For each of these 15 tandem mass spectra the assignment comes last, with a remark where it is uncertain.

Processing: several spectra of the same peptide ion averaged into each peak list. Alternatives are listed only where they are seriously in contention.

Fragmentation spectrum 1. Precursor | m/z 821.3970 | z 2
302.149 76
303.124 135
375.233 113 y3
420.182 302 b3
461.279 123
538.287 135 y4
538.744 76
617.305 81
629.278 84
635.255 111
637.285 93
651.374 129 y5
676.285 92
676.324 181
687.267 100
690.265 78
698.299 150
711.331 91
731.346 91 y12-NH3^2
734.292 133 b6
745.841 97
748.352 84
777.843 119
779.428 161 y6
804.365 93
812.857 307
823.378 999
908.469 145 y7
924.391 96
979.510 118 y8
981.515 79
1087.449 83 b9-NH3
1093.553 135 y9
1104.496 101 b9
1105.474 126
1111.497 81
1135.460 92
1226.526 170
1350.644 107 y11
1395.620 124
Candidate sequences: {"YQQENAEQIYLSR": "99%"}

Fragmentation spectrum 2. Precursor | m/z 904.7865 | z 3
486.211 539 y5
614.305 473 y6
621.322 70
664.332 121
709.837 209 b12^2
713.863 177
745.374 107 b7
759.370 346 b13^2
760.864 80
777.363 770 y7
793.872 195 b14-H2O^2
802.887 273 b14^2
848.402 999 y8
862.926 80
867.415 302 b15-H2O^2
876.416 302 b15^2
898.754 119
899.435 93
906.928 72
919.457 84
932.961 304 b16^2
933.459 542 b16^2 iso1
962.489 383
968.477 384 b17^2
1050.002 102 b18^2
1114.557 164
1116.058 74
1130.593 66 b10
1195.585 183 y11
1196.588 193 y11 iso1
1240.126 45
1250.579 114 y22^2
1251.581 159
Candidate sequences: {"VIGFDNVRQTQC(+57.02)VSFIAYKPPGSE": "90%"}

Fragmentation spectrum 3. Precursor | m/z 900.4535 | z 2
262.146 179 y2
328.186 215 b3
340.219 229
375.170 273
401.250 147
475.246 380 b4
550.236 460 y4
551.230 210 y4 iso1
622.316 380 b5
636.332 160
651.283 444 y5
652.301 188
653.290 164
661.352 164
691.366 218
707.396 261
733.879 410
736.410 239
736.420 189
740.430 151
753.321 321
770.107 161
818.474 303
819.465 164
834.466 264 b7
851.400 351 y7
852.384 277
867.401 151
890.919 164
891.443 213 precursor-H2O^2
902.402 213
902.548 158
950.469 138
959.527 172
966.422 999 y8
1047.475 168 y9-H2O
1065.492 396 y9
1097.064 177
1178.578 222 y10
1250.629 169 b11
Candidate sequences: {"VDLFFLVDSITQC(+57.02)SR": "99%"}

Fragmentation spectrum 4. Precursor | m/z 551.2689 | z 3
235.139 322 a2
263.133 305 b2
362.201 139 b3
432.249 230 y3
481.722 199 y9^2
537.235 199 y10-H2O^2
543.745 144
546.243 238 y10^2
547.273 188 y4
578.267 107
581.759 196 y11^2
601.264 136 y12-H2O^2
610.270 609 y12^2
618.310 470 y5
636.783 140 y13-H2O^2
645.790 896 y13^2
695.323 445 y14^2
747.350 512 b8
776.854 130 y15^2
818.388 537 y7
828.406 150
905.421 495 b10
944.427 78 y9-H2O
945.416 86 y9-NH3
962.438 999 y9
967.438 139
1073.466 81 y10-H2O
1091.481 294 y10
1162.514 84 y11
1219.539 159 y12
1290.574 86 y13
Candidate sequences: {"VYVAGAEGSAEADKER": "99%"}

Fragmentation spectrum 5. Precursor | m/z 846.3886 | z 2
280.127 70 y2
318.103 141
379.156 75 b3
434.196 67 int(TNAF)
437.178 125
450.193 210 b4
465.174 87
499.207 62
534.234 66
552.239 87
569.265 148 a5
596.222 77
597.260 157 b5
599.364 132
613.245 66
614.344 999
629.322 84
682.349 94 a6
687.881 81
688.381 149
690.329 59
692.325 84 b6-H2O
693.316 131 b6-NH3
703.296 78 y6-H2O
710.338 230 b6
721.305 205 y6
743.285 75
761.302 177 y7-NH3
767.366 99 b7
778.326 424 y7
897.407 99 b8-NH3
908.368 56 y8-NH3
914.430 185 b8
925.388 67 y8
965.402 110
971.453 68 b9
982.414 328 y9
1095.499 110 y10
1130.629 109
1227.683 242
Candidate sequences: {"YTNAFLGFGPENTNF": "99%"}

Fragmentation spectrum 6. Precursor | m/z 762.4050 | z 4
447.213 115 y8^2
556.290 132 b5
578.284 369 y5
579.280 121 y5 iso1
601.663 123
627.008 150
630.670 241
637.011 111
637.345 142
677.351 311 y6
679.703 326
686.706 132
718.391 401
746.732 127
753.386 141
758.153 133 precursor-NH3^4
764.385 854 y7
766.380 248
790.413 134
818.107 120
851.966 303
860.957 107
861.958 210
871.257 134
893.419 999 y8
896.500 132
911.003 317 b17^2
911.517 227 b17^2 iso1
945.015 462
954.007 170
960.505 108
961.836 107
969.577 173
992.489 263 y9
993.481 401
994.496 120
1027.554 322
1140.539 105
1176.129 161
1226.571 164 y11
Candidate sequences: {"VDLEVKPKPDN(+0.98)TIGLTVSFVESVWSSAK": "90%"}

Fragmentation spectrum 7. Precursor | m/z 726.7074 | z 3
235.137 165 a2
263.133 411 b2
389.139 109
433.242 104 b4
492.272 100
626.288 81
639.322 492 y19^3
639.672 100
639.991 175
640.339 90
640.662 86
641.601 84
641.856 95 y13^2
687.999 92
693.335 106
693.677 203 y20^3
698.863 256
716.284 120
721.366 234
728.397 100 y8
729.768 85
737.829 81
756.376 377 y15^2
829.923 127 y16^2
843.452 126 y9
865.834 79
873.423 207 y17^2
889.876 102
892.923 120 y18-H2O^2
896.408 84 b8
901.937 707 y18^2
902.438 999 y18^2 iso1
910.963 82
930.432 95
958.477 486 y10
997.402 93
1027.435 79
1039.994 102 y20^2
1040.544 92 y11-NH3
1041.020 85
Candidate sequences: {"VYIGSFNDKPVN(+0.98)DSAVGPIGK": "65%", "VYIGSFN(+0.98)DKPVNDSAVGPIGK": "25%"}
Localization is not certain.

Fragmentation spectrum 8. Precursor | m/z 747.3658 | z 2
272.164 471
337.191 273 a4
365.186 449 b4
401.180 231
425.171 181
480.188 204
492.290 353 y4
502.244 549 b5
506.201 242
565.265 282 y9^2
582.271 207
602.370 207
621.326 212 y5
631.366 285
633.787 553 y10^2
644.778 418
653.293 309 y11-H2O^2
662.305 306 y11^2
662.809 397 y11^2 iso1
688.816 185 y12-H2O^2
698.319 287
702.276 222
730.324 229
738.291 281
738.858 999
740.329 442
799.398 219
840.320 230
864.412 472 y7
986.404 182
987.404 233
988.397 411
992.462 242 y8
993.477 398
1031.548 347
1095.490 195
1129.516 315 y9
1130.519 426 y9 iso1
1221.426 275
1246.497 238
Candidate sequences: {"VAGHHQNEEFAVR": "99%"}

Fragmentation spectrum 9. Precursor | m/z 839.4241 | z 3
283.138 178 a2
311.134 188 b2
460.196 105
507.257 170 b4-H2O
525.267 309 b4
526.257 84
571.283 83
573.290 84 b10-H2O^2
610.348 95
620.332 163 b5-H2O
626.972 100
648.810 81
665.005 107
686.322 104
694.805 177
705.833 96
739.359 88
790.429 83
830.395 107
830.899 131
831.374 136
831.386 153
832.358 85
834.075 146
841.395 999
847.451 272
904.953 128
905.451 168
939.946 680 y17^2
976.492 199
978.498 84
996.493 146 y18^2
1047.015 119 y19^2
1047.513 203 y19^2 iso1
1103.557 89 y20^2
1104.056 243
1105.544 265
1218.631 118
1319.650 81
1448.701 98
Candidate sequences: {"YFLTLPAYHGLAHC(+57.02)C(+57.02)GVPQLAK": "60%"}

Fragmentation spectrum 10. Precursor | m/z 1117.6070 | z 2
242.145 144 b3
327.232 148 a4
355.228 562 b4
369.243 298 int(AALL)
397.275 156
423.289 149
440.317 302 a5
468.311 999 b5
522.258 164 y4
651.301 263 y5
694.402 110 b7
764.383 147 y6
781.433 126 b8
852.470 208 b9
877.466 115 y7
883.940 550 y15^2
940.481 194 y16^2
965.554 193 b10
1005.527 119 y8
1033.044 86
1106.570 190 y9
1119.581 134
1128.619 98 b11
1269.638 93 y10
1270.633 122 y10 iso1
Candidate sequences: {"VAALLPESALYTQLLEFEAR": "99%"}

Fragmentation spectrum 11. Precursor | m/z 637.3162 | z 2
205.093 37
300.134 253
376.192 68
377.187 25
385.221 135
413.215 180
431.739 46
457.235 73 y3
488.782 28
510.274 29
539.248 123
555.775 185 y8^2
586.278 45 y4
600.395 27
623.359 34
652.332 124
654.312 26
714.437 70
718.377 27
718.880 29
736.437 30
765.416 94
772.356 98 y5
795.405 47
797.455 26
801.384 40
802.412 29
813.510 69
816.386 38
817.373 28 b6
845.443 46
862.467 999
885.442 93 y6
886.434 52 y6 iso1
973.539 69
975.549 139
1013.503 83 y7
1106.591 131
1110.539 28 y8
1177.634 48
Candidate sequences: {"YPQIWEFYK": "99%"}

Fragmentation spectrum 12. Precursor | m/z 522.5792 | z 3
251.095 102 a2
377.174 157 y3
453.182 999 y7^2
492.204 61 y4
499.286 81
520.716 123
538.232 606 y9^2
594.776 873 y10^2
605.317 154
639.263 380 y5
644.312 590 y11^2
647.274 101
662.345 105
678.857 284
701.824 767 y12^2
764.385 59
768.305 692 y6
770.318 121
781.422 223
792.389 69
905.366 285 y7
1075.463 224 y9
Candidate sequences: {"YDVLGLHEFDSDR": "99%"}

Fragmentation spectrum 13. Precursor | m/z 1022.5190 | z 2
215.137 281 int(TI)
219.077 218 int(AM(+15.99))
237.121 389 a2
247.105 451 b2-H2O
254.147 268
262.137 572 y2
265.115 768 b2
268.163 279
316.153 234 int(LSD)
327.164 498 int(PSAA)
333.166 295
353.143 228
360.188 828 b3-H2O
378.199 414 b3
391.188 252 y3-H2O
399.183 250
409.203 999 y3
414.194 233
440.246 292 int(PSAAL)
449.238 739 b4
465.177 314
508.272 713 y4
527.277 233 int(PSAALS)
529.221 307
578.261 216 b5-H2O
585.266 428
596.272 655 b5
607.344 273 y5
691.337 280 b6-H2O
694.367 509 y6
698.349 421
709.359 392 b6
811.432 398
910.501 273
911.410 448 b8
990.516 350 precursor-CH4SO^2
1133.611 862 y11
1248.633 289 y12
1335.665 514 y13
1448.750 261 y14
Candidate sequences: {"YTIAM(+15.99)LSDPSAALSVVFDK": "99%"}

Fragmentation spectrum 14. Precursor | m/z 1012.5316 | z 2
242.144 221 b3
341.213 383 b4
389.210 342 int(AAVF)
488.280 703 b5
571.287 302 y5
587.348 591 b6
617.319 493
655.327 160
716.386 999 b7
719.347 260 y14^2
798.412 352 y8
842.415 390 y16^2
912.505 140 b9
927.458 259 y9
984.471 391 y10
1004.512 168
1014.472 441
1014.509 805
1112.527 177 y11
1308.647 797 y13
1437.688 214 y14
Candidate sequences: {"VAAVFVEPVQGEGGIHSATR": "99%"}

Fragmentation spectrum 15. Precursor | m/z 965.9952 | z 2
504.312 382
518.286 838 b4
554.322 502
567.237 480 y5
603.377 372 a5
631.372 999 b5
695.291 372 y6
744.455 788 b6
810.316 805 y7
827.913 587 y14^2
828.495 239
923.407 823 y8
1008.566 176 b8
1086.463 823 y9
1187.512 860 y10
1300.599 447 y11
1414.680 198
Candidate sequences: {"YLIQLLTYLDQSMDSK": "99%"}

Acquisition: Source species: Zea mays. Method used for fragmentation: CID.